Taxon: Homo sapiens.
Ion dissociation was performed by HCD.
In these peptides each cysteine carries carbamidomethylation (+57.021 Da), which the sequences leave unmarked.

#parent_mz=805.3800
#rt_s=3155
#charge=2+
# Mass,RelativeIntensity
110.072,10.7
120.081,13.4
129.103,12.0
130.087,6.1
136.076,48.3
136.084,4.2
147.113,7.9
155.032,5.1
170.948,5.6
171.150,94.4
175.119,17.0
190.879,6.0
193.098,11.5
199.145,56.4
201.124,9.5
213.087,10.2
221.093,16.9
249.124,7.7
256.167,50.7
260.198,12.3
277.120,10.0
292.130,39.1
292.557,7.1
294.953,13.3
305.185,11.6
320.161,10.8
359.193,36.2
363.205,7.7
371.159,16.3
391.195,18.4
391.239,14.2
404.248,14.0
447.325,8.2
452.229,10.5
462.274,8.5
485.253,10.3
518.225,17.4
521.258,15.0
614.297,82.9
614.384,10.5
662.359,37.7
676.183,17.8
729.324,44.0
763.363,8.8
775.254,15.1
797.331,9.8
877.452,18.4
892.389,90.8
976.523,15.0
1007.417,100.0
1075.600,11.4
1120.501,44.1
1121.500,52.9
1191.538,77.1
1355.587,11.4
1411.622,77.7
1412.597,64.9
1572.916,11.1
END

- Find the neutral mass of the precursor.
  Multiplying (m/z − 1.00728) by 2 gives a neutral mass of 1608.745 Da.

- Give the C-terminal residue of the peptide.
  That is arginine (R).

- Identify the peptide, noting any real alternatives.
  VVGYALDYN(+0.98)EYFR - very strong

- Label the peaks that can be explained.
  120.08,imm(F)
136.08,imm(Y)
171.15,a2
175.12,y1
193.10,int(GY-CO)
199.15,b2
221.09,int(GY)
256.17,b3
292.13,int(GYA)
320.16,int(VGY)
485.25,y3
614.30,y4
729.32,y5
892.39,y6
1007.42,y7
1120.50,y8
1121.50,y8 M+1
1191.54,y9
1411.62,y11

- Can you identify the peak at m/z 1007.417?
  Assignment for m/z 1007.417: y7, i.e. the last 7 residues (DYNEYFR), charge 1+.

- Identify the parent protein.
  Phosphoribosyltransferase domain-containing protein 1 (PRTFDC1, Q9NRG1), residues 195 to 207; the same sequence is also encoded elsewhere (other genes: 1).

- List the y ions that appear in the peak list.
  y1, y3, y4, y5, y6, y7, y8, y9 and y11.

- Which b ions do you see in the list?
  b2 and b3.